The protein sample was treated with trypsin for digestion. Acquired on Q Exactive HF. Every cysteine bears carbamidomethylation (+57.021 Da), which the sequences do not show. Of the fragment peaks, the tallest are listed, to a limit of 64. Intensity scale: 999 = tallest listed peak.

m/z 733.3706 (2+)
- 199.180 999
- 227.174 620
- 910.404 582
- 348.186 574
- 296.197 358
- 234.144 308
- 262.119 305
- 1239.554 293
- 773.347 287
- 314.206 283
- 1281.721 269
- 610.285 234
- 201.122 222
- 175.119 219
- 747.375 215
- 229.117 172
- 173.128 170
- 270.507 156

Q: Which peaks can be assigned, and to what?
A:
a2+	199.180
b2+	227.174
y7+	910.404
y3+	348.186
b3-H2O+	296.197
y2+	234.144
y10+	1239.554
y6+	773.347
b3+	314.206
y5+	610.285
internal LS	201.122
internal LS-CO	173.128

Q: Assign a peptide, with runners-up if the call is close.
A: ILSIEHYFDNSK
How sure: 0.99